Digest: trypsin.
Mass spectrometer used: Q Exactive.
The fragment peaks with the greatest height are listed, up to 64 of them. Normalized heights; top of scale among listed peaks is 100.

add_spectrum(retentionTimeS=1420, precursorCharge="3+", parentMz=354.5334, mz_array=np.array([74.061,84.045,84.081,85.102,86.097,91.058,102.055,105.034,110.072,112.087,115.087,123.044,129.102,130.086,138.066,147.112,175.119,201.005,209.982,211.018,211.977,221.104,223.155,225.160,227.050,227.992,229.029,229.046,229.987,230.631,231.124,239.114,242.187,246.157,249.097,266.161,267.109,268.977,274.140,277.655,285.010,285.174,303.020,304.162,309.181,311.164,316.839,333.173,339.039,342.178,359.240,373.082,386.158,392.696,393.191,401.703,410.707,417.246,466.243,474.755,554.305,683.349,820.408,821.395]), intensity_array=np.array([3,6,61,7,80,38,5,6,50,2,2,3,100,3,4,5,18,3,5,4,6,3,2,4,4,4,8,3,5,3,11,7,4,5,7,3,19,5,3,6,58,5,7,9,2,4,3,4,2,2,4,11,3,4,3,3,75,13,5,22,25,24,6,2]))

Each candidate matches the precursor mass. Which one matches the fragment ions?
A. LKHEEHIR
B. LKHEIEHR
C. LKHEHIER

Select C (LKHEHIER).

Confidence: 99%
Fragment annotation: 84.045: imm E-H2O, 84.081: imm K-NH3, 86.097: imm L/I, 102.055: imm E, 110.072: imm H, 112.087: imm R-NH3, 175.119: y1, 225.160: b2-NH3, 239.114: int(HE-CO), 242.187: b2, 249.097: int(HE-H2O), 266.161: int(KH), 267.109: int(HE), 274.140: y6(3+), 277.655: y4(2+), 304.162: y2, 316.839: y7(3+), 333.173: y5-H2O(2+), 342.178: y5(2+), 401.703: y6-H2O(2+), 410.707: y6(2+), 417.246: y3, 466.243: y7-NH3(2+), 474.755: y7(2+), 554.305: y4, 683.349: y5, 820.408: y6